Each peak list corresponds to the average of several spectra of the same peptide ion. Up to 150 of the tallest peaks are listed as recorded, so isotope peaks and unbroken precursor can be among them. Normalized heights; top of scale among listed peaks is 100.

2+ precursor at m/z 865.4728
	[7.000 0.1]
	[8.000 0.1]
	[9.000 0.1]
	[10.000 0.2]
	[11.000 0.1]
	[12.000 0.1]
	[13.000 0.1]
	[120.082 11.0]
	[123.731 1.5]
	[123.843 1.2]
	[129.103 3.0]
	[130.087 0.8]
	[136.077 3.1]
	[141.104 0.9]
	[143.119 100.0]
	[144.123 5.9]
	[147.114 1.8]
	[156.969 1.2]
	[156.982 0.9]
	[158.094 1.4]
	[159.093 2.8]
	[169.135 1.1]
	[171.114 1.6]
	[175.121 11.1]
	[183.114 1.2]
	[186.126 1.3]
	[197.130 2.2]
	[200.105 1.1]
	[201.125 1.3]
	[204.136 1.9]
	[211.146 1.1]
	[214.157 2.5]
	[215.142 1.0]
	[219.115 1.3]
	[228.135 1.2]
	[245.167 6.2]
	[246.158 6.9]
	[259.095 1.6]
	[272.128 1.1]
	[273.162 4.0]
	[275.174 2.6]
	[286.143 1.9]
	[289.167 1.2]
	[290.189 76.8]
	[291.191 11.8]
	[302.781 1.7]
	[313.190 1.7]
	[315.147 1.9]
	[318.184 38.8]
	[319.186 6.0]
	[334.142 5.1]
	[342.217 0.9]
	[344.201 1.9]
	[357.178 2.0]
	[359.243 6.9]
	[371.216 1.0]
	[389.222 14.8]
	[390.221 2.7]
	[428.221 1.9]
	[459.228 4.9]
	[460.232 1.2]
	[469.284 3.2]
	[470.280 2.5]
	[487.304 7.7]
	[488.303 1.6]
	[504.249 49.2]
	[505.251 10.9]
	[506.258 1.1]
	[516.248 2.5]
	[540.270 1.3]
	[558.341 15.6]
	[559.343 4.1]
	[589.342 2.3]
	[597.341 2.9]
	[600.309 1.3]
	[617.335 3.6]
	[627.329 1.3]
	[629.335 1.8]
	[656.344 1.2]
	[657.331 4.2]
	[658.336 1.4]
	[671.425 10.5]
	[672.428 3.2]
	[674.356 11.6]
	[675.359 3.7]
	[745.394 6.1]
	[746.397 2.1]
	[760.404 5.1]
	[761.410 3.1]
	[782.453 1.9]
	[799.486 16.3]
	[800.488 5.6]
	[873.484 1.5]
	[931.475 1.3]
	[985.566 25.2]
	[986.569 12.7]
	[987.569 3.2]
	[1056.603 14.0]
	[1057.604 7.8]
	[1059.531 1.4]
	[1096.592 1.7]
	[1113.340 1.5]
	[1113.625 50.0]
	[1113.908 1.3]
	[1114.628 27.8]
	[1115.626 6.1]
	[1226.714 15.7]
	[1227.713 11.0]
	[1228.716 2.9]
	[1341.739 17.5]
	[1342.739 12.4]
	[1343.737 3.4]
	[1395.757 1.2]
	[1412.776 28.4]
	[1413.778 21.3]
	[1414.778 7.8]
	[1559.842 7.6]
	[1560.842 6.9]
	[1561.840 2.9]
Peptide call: (cam)-IFADLGAWQIAQLAR, 99%
PTMs: carbamidomethylation on the N-terminus
Theoretical neutral mass: 1728.9311 Da
Share of listed intensity explained: 89%
Cleavages seen: 14 of 14
Source protein: Acetyl-coenzyme A carboxylase carboxyl transferase subunit alpha (accA, P0ABD5)
Residues: 54-68
Organism: Escherichia coli
Residues whose order the peaks leave open: none
Fragment annotation: 120.082 [F immonium], 143.119 [a1+], 144.123 [a1+ isotope], 158.094 [y1-NH3+], 159.093 [W immonium], 171.114 [b1+], 175.121 [y1+], 200.105 [internal AQ], 219.115 [internal FA], 246.158 [y2+], 286.143 [internal DLG], 290.189 [a2+], 291.191 [a2+ isotope], 313.190 [internal QIA], 315.147 [internal WQ], 318.184 [b2+], 319.186 [b2+ isotope], 334.142 [internal FAD], 342.217 [y3-NH3+], 357.178 [internal ADLG], 359.243 [y3+], 389.222 [b3+], 390.221 [b3+ isotope], 470.280 [y4-NH3+], 487.304 [y4+], 488.303 [y4+ isotope], 504.249 [b4+], 505.251 [b4+ isotope], 506.258 [b4+ 2nd isotope], 558.341 [y5+], 559.343 [y5+ isotope], 589.342 [a5+], 617.335 [b5+], 656.344 [b6-H2O+], 671.425 [y6+], 672.428 [y6+ isotope], 674.356 [b6+], 675.359 [b6+ isotope], 745.394 [b7+], 746.397 [b7+ isotope], 782.453 [y7-NH3+], 799.486 [y7+], 800.488 [y7+ isotope], 931.475 [b8+], 985.566 [y8+], 986.569 [y8+ isotope], 987.569 [y8+ 2nd isotope], 1056.603 [y9+], 1057.604 [y9+ isotope], 1059.531 [b9+], 1096.592 [y10-NH3+], 1113.625 [y10+], 1114.628 [y10+ isotope], 1115.626 [y10+ 2nd isotope], 1226.714 [y11+], 1227.713 [y11+ isotope], 1228.716 [y11+ 2nd isotope], 1341.739 [y12+], 1342.739 [y12+ isotope], 1343.737 [y12+ 2nd isotope], 1395.757 [y13-NH3+], 1412.776 [y13+], 1413.778 [y13+ isotope], 1414.778 [y13+ 2nd isotope], 1559.842 [y14+], 1560.842 [y14+ isotope], 1561.840 [y14+ 2nd isotope]

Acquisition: The sample analysed here came from Escherichia coli. The fragments were produced by HCD.